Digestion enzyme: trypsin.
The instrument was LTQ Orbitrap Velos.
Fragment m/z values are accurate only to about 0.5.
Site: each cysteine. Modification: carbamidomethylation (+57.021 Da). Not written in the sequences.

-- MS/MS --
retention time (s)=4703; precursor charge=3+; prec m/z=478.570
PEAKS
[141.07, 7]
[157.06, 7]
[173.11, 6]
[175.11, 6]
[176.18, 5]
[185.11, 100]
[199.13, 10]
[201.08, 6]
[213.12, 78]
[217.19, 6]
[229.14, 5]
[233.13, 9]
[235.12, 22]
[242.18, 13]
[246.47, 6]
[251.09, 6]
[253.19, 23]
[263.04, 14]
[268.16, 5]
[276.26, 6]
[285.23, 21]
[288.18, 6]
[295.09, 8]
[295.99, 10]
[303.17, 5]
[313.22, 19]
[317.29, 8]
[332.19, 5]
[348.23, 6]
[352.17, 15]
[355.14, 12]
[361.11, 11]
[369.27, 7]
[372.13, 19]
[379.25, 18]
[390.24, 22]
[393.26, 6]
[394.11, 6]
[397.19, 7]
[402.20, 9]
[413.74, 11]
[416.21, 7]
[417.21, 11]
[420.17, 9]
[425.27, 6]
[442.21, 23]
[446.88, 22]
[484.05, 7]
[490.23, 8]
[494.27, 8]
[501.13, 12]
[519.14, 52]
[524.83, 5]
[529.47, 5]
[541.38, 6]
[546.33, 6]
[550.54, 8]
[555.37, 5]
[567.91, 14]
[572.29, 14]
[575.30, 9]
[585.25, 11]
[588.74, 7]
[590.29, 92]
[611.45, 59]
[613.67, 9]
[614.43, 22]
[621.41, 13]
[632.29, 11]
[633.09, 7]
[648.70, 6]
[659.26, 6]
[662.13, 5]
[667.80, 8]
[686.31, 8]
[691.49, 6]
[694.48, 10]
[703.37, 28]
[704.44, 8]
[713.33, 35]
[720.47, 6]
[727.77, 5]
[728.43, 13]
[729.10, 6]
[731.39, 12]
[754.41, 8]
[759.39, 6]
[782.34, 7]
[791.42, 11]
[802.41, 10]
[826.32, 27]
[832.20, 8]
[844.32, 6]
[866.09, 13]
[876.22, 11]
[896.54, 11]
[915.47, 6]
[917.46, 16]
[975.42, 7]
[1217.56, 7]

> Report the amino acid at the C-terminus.
Residue: histidine (H).

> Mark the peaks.
a2 (185.11), y5 (590.29), b2 (213.12), y11²⁺ (611.45), y4 (519.14), b7-H2O (713.33), y6 (703.37), b4-H2O (442.21), y2 (253.19), y2-H2O or y6³⁺ (235.12), y3 (390.24), y8 (917.46), y6²⁺ (352.17), y10²⁺ (567.91), y5-H2O (572.29), b7 (731.39), b6 (632.29), b8-H2O²⁺ (413.74), y7 (802.41), y7²⁺ or y11-H2O³⁺ (402.20), y6 M+1 (704.44), y12²⁺ (667.80), b9 (915.47)

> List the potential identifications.
VLSCGDVLAEHPH [very high]

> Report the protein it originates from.
adenine phosphoribosyltransferase (LDHU3_26.0190, Q27679), residues 225 to 237; number of other genes with the same peptide: 2.

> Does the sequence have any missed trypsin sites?
No site was missed.

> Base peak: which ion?
What appears at m/z 185.11 is a2, namely the first 2 residues (VL), charge 1+, minus CO.